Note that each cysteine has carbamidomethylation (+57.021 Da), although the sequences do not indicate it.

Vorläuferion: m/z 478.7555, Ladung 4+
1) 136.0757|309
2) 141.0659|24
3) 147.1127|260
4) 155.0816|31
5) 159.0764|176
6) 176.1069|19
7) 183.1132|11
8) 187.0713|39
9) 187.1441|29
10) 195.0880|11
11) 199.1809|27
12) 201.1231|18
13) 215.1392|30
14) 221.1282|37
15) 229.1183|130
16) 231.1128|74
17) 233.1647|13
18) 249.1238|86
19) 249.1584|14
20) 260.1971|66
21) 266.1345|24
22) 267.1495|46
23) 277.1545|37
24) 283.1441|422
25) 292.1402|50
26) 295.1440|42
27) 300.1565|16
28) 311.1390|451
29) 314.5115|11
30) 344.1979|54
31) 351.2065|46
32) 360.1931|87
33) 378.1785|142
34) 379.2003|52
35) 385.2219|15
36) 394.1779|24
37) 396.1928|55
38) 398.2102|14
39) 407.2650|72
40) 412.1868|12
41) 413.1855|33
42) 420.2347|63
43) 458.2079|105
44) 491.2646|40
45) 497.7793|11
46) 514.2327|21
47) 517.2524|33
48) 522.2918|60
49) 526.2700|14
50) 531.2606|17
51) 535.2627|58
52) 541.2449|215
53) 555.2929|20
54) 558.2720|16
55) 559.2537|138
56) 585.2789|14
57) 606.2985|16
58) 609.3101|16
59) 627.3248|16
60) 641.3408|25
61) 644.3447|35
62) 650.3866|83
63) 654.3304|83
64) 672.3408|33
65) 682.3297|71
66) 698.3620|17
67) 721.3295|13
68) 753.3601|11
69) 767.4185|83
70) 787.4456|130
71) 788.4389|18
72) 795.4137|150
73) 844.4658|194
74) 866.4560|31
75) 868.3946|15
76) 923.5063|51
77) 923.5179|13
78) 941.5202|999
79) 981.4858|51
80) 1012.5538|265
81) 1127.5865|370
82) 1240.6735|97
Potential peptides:
1) YFFTLIDAPGHKDFIK 99%
Modified residues: none | Formula: C94H134N20O23 | Calculated mass: 1910.9931 Da | Mass error: -0.1 ppm | Explained intensity: 85% | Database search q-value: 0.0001 | Protein match: Elongation factor 1-alpha (ef1a, A0A060HQ54) | Organism: Nitrososphaera viennensis | Precursor neutral mass: 1910.993 Da | Residues whose order the peaks leave open: Y1-F2
Annotation: {"immonium Y": 136.0757, "y1": 147.1127, "int PG": 155.0816, "int DA-CO": 159.0764, "int DA": 187.0713, "int TL-CO": 187.1441, "int GH": 195.0880, "int ID-CO": 201.1231, "int TL": 215.1392, "int FT-CO": 221.1282, "int ID": 229.1183, "int FT-H2O": 231.1128, "int FT": 249.1238, "y2": 260.1971, "int FF-CO": 267.1495, "a2": 283.1441, "int PGH": 292.1402, "int FF": 295.1440, "int IDA": 300.1565, "b2": 311.1390, "y8^3": 314.5115, "int FFT-H2O": 378.1785, "y6-H2O^2": 385.2219, "int FFT": 396.1928, "y3": 407.2650, "int PGHK": 420.2347, "b3": 458.2079, "y9-H2O^2": 497.7793, "y4": 522.2918, "a4": 531.2606, "int PGHKD": 535.2627, "b4-H2O": 541.2449, "y10-H2O^2": 555.2929, "b4": 559.2537, "a5": 644.3447, "y5": 650.3866, "b5-H2O": 654.3304, "b5": 672.3408, "int PGHKDF": 682.3297, "b6-H2O": 767.4185, "y6": 787.4456, "y7": 844.4658, "y15-NH3^2": 866.4560, "y8-H2O": 923.5063, "y8": 941.5202, "y9": 1012.5538, "y10": 1127.5865, "y11": 1240.6735}

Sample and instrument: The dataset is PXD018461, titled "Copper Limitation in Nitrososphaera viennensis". The specimen is from Nitrososphaera viennensis EN76. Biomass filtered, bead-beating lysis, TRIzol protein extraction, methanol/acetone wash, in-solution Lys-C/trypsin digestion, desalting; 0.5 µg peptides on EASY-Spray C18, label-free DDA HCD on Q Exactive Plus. Sample details: strain: EN76; material: cells; treatment: copper limitation (TETA chelator); time: 13 days; extract: TRIzol protein extract. Proteins were digested with trypsin. Run on Q Exactive Plus. Processing: isotope clusters collapsed and converted to charge 1; other peaks left as measured.